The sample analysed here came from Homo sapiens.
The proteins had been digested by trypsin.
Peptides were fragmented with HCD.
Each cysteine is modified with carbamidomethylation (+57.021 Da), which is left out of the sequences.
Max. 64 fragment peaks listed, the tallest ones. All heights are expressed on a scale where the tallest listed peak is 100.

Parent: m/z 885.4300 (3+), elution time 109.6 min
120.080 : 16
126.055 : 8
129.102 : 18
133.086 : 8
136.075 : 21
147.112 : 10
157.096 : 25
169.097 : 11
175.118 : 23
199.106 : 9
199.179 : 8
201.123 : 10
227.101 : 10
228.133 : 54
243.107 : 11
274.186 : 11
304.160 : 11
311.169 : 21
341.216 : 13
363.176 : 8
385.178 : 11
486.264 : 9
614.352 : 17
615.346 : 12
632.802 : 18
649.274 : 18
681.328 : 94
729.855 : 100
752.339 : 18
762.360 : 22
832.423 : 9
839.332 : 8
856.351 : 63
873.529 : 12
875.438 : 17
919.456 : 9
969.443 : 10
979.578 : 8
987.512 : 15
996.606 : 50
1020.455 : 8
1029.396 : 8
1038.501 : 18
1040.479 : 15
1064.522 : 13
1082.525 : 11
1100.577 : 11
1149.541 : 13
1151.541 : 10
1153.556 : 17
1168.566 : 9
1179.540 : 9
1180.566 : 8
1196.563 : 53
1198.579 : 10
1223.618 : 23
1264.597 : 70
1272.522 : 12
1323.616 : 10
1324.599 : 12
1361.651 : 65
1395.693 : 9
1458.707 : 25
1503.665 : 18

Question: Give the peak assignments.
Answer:
y1 +R	175.118
y2 +E	304.160
y5 +SEE	649.274
y6 +L	762.360
y7 +L	875.438
y8 +Y	1038.501
y10 +PE	1264.597
y10^2+	632.802
y11 +P	1361.651
y11^2+	681.328
y12 +P	1458.707
y12^2+	729.855
b1 +(carb)-L	157.096
b2 +A	228.133
b3 +L	341.216
b8	832.423
b9 +S	919.456
b10 +Y	1082.525
b11 +N	1196.563
y9-H2O	1149.541
b11-NH3	1179.540
a1	129.102
a11	1168.566
internal PE-CO	199.106
internal LS	201.123
internal PE	227.101
internal PGHA	363.176
Y immonium	136.075

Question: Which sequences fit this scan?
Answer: (carb)-LALPGHAESYNPPPEYLLSEEER 90%

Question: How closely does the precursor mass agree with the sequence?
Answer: The calculated m/z is 885.4293, so the error is +0.8 ppm.

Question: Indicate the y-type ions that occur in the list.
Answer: y1, y2, y5, y6, y7, y8, y10, y11 and y12.

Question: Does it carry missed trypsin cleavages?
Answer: Count: 0.